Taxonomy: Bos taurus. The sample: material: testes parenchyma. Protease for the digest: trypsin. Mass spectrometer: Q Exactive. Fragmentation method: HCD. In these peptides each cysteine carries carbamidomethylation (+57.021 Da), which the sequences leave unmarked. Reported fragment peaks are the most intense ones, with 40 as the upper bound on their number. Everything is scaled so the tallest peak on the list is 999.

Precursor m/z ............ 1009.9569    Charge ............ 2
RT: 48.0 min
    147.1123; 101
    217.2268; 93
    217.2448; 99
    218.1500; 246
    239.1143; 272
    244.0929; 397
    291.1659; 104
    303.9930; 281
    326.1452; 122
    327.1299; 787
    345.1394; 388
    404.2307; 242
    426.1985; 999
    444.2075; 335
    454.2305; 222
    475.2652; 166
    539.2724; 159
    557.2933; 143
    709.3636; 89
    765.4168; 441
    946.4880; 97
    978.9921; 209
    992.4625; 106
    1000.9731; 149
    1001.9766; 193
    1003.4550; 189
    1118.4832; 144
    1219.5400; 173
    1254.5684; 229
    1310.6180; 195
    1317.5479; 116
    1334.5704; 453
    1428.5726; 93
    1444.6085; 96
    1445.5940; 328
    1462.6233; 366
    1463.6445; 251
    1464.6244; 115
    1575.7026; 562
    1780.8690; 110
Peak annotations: {"147.11": "y1 +K", "218.15": "y2 +A", "404.23": "y3 +W", "475.27": "y4 +A", "1003.46": "y9", "1118.48": "y10 +D", "1219.54": "y11 +T", "1334.57": "y12 +N[Deamidated]", "1462.62": "y13 +Q", "1575.70": "y14 +I", "244.09": "b2 +DQ", "345.14": "b3 +T", "444.21": "b4 +V", "557.29": "b5 +I", "1317.55": "y12-17", "1444.61": "y13-18", "1445.59": "y13-17", "327.13": "b3-18", "426.20": "b4-18", "539.27": "b5-18"}
Proposed sequence: DQTVIQN[Deamidated]TDGNNNEAWAK [98%]
Calculated mass: 2017.8977 Da
Share of listed intensity explained: 65%
Observed mass: 2017.899 Da